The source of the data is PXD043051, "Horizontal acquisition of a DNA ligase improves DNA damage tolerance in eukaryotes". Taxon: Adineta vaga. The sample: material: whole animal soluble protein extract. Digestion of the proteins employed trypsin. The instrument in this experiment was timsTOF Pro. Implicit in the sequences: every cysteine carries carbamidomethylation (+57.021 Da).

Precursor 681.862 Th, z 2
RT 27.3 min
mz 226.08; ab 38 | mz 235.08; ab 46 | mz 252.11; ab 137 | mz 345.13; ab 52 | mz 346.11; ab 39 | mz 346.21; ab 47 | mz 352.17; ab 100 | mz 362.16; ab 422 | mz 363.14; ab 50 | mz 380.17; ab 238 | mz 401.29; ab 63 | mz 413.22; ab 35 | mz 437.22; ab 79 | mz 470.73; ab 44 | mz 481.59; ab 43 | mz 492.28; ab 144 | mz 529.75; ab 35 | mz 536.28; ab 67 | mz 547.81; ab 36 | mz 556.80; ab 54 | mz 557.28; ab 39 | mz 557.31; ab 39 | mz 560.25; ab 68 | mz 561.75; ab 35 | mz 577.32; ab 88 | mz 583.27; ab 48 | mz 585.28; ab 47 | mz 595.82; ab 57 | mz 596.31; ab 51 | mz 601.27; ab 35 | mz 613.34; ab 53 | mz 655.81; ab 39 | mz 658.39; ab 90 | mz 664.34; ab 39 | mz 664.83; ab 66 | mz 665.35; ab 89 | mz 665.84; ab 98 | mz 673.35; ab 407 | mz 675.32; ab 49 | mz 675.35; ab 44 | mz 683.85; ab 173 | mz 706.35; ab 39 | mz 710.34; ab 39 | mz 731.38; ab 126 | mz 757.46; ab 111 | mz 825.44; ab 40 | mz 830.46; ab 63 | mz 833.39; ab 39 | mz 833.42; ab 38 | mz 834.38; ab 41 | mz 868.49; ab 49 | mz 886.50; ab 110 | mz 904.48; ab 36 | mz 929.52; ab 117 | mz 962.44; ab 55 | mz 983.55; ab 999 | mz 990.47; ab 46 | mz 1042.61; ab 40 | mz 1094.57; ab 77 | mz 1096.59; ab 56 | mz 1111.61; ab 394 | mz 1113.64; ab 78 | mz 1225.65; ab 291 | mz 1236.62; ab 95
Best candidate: HNQPEVQEIIR
Chance of being right: 99%
Elemental formula: C58H95N19O19; Bond coverage: 8 of 10; Measured neutral mass: 1361.709 Da
Interpreted peaks:
235.08	b2-NH3
252.11	b2
352.17	a3
362.16	b3-H2O
363.14	b3-NH3
380.17	b3
401.29	y3
492.28	y8^2+
529.75	b9-NH3^2+
583.27	PEVQE internal
658.39	y5
673.35	prec-NH3^2+
757.46	y6
833.39	b7
868.49	y7-H2O
886.50	y7
962.44	b8
983.55	y8
1111.61	y9
1225.65	y10